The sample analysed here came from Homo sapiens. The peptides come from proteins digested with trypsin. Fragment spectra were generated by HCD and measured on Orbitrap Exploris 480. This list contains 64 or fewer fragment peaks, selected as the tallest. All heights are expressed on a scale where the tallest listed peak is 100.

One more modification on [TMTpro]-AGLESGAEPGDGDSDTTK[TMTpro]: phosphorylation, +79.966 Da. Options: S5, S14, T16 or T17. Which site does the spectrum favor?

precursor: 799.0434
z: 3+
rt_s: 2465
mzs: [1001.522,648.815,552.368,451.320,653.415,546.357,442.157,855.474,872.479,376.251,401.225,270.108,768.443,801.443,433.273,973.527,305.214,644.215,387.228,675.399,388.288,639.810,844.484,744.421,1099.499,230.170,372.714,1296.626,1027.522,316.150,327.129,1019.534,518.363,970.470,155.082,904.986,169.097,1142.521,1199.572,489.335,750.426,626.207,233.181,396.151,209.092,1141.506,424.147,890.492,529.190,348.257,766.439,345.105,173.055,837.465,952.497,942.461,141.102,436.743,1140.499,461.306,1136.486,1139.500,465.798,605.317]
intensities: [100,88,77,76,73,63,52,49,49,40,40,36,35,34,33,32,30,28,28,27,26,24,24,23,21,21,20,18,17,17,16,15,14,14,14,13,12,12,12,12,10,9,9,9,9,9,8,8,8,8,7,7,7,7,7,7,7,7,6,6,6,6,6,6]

Supporting ion data: y10++ at 648.815, y5 at 855.474 and b8 at 1099.499. Fit: S5, not S14. The evidence from y10++ at 648.815, y3 at 653.415 and y5 at 855.474 fits S5 and not T16. Evidence: y2 at 552.368, y10++ at 648.815 and y3 at 653.415. Fits S5. Does not fit T17. The modification is placed on S5, which gives [TMTpro]-AGLES[Phospho]GAEPGDGDSDTTK[TMTpro].

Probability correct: 99%
Fragment annotation:
| m/z | ion |
|---|---|
| 155.08 | internal-PG |
| 173.06 | internal-GD |
| 270.11 | internal-PGD |
| 305.21 | whole tag |
| 327.13 | internal-PGDG |
| 345.11 | internal-GDGD |
| 348.26 | a1 |
| 376.25 | b1 |
| 433.27 | b2 |
| 442.16 | internal-PGDGD |
| 451.32 | y1 |
| 518.36 | a3 |
| 529.19 | internal-PGDGDS |
| 546.36 | b3 |
| 552.37 | y2 |
| 639.81 | y10-H2O++ |
| 648.82 | y10++ |
| 653.42 | y3 |
| 675.40 | b4 |
| 744.42 | b5-H3PO4 |
| 750.43 | y4-H2O |
| 768.44 | y4 |
| 801.44 | b6-H3PO4 |
| 837.47 | y5-H2O |
| 855.47 | y5 |
| 872.48 | b7-H3PO4 |
| 952.50 | y6-H2O |
| 1001.52 | b8-H3PO4 |
| 1027.52 | y7 |
| 1099.50 | b8 |
| 1199.57 | y9 |
| 1296.63 | y10 |